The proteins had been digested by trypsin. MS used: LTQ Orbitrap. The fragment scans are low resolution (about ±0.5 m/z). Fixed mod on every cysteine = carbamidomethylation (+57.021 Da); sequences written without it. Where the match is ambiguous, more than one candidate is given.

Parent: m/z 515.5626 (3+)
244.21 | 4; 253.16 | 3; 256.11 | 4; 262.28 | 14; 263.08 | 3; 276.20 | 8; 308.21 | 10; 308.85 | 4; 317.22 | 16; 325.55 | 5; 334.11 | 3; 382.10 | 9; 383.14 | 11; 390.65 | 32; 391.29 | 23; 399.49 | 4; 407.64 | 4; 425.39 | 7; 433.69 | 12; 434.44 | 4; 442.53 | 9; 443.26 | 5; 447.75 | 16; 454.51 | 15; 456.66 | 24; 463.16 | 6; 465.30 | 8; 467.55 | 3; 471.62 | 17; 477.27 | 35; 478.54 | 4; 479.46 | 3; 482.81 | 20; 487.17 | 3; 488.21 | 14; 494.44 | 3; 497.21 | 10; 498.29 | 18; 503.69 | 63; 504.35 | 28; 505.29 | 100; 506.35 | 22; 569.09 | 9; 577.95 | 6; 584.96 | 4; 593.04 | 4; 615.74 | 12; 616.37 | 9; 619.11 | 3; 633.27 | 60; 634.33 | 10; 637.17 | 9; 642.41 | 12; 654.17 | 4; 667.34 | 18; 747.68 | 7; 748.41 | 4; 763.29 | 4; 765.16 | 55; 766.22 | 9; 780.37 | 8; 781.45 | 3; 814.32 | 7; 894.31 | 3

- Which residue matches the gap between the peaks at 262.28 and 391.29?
  The gap amounts to 129.01; the matching residue is glutamate (E) at residue mass 129.04.

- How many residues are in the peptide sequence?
  A total of 12 residues.

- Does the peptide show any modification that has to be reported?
  Yes. What should be reported: phosphorylation on S3.

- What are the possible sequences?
  QLS[Phospho]LDQFQNESR
Confidence in the match: 99%
Could also be: none close

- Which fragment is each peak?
  505.29 is y4, 633.27 is y5, 765.16 is b6, 390.65 is y6^2, 504.35 is b4-18, 456.66 is b7^2, 391.29 is y3, 506.35 is y4 13C, 667.34 is b6-98, 447.75 is b7-18^2, 317.22 is y5^2, 262.28 is y2, 488.21 is y4-17, 642.41 is b10^2, 383.14 is b6^2, 634.33 is y5 13C, 569.09 is y9^2 or b9-18^2, 766.22 is b6 13C, 637.17 is b5 or b11-98^2, 616.37 is y5-17, 780.37 is y6, 577.95 is b9^2, 781.45 is y6 13C

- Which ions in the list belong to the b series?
  b6, b7, b9 and b10.